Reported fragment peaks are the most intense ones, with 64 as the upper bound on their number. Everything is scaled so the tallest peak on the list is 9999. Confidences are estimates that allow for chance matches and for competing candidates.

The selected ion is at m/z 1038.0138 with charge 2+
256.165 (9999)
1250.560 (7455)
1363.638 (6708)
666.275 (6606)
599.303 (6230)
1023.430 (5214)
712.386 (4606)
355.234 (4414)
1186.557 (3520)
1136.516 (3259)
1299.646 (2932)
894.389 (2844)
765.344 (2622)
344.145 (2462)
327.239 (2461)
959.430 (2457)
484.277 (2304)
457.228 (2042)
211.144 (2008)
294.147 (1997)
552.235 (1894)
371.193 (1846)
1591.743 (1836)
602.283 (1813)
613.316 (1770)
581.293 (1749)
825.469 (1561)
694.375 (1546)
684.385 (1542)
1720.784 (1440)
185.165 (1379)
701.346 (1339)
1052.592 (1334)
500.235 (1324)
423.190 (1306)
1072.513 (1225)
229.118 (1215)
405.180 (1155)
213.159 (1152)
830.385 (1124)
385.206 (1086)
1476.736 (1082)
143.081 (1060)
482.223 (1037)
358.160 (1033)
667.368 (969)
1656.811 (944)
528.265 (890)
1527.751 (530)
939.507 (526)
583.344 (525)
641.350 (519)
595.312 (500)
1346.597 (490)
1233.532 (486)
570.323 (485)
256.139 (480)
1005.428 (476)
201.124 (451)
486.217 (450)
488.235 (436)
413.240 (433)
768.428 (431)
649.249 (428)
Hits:
#1 AALVEDIINLEEVNEEM[Oxidation]K 99%
Mods: oxidation on M17
Molecular formula: C88H147N21O34S
Calculated monoisotopic mass: 2074.0140 Da
From protein: Ribosome-recycling factor, mitochondrial (MRRF, Q96E11)
Protein positions: 76-93
Neutral mass: 2074.013 Da
Peaks accounted for:
b3 256.165
y10 1250.560
y11 1363.638
y5 666.275
b6 599.303
y8 1023.430
b7 712.386
b4 355.234
y10-CH4SO 1186.557
y9 1136.516
y11-CH4SO 1299.646
y7 894.389
y6 765.344
internal-VED 344.145
a4 327.239
y8-CH4SO 959.430
b5 484.277
internal-LVED 457.228
y2 294.147
y4 552.235
y13 1591.743
b6-H2O 581.293
b8 825.469
b7-H2O 694.375
y14 1720.784
internal-LV-CO 185.165
y6-CH4SO 701.346
b10 1052.592
y3 423.190
y9-CH4SO 1072.513
internal-VE 229.118
y3-H2O 405.180
internal-LV 213.159
y7-CH4SO 830.385
y12 1476.736
b2 143.081
internal-EDI 358.160
y13-CH4SO 1527.751
b9 939.507
y11-NH3 1346.597
y10-NH3 1233.532
y8-H2O 1005.428
internal-VE-CO 201.124
internal-NLEE 486.217
y4-CH4SO 488.235
internal-ALVE 413.240
y5-NH3 649.249

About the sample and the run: This one is from Homo sapiens. Precursor fragmentation: HCD.